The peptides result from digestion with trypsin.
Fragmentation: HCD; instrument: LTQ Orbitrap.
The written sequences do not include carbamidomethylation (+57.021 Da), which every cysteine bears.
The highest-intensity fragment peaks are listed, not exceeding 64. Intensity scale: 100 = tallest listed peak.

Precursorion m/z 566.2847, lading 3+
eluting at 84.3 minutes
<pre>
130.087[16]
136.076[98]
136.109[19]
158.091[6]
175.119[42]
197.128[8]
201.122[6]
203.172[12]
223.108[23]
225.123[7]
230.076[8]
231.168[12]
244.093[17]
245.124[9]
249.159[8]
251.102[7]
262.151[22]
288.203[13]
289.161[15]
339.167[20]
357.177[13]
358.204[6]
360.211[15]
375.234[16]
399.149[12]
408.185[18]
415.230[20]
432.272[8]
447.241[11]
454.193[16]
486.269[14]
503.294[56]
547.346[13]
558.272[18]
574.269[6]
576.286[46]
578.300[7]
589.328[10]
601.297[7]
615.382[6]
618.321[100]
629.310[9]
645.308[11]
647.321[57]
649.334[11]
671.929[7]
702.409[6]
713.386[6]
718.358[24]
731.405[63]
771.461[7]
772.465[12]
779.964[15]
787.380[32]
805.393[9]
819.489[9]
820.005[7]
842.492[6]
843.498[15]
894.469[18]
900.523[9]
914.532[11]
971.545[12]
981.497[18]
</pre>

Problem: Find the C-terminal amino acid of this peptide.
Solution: Arginine, symbol R.

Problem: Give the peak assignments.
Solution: b_1 at 130.087, immonium Y at 136.076, y_1-NH3 at 158.091, y_1 at 175.119, internal-IS at 201.122, internal-SY-CO at 223.108, internal-DQ at 244.093, y_2-NH3 at 245.124, internal-SY at 251.102, y_2 at 262.151, internal-LDQ at 357.177, y_3 at 375.234, y_4-NH3 at 486.269, y_4 at 503.294, b_5 at 574.269, y_5-NH3 at 601.297, y_5 at 618.321, b_6 at 645.308, y_6 at 731.405, y_7 at 894.469, y_8 at 981.497

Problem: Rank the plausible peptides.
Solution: [+28.0313]-TVESEAASYLDQISR, 0.90

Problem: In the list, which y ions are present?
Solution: y1, y2, y3, y4, y5, y6, y7 and y8.